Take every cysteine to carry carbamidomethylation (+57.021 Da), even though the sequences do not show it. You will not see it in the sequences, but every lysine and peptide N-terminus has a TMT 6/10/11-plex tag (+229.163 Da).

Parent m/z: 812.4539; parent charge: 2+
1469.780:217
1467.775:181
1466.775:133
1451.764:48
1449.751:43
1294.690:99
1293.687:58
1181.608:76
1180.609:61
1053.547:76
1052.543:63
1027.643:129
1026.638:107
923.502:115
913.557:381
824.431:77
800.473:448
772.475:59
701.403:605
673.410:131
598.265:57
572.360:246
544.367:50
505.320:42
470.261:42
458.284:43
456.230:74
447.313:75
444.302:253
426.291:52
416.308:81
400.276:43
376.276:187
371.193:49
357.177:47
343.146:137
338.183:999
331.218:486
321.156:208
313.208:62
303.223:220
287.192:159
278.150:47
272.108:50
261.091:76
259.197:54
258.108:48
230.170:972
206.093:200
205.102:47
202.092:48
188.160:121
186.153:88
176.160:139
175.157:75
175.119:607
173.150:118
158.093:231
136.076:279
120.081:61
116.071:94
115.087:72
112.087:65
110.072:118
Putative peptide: TLQEVLIMEYR - 99%
Precursor mass error: +1.7 ppm | Cleavages seen: 9 of 10 | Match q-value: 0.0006 | Protein match: 3-hydroxyisobutyryl-CoA hydrolase, mitochondrial (Hibch, Q8QZS1) | Location: 320-330 | Species: Mus musculus | Order not shown by the fragments: M8-E9
Identified fragments: 112.087 (imm R-NH3); 136.076 (imm Y); 158.093 (y1-NH3); 175.119 (y1); 230.170 (tag ion); 258.108 (int QE); 261.091 (int ME); 303.223 (a1); 321.156 (y2-NH3); 331.218 (b1); 338.183 (y2); 357.177 (int QEV); 371.193 (int LQE); 416.308 (a2); 426.291 (b2-H2O); 444.302 (b2); 470.261 (int LQEV); 544.367 (a3); 572.360 (b3); 598.265 (y4); 673.410 (a4); 701.403 (b4); 772.475 (a5); 800.473 (b5); 824.431 (y6); 913.557 (b6); 923.502 (y7); 1026.638 (b7); 1027.643 (b7 M+1); 1052.543 (y8); 1053.547 (y8 M+1); 1180.609 (y9); 1181.608 (y9 M+1); 1293.687 (y10)

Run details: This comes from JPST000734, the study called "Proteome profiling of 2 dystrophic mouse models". The sample was prepared from Mus musculus. Conditions of this sample: strain: C57BL/6 background; material: tibialis anterior muscle; health: mixed: healthy and Duchenne muscular dystrophy models; time: 80 weeks of age; multiplexed genotypes: wild type, mdx, mdx52 (3 mice each); fraction: IEF fraction 49. The digesting enzyme was trypsin. Instrument: Q Exactive; fragmentation: HCD.